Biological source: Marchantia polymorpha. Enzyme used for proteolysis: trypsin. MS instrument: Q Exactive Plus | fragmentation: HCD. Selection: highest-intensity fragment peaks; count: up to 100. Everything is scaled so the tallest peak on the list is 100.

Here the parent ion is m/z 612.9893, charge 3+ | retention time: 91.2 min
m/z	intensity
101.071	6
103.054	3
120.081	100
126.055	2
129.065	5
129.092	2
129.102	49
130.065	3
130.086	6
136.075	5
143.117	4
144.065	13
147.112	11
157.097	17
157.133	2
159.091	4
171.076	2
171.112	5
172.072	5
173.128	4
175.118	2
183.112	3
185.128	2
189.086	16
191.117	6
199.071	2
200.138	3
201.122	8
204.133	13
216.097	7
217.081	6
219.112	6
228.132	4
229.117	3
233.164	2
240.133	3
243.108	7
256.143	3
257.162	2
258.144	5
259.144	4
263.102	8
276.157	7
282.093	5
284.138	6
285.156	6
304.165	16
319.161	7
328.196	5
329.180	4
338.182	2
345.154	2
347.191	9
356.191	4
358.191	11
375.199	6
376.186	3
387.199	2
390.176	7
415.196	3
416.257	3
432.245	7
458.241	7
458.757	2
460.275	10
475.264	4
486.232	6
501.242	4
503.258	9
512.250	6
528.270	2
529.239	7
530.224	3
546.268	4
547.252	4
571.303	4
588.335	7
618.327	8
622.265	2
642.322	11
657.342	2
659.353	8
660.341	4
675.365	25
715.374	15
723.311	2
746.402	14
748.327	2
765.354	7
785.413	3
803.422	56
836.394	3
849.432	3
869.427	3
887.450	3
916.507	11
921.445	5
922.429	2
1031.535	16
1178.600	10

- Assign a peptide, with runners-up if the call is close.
  1) GVFAGNIFDLGASQLAEK | 99%

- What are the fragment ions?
  y1 at 147.112; y2 at 276.157; y3 at 347.191; y4 at 460.275; y5 at 588.335; y6 at 675.365; y6²⁺ at 338.182; y7 at 746.402; y8 at 803.422; y9 at 916.507; y9²⁺ at 458.757; y10 at 1031.535; y11 at 1178.600; b2 at 157.097; b3 at 304.165; b4 at 375.199; b6 at 546.268; b7 at 659.353; b9 at 921.445; y1-NH3 at 130.086; y2-H2O at 258.144; y3-H2O at 329.180; y5-NH3 at 571.303; y8-H2O at 785.413; b6-NH3 at 529.239; b7-NH3 at 642.322; a2 at 129.102; AG internal at 129.065; LG-CO internal at 143.117; LA-CO internal at 157.133; LG internal at 171.112; GN internal at 172.072; LA internal at 185.128; FA-CO internal at 191.117; NI-CO internal at 200.138; DL-CO internal at 201.122; SQ internal at 216.097; FA internal at 219.112; NI internal at 228.132; DL internal at 229.117; AGN internal at 243.108; FD internal at 263.102; GNI internal at 285.156; AGNI internal at 356.191; IFD internal at 376.186; FAGN internal at 390.176; immonium Q at 101.071; immonium F at 120.081

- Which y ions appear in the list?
  y1, y2, y3, y4, y5, y6, y7, y8, y9, y10 and y11.

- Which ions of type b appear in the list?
  b2, b3, b4, b6, b7 and b9.

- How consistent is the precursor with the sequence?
  Expected m/z 612.9879; deviation +2.3 ppm.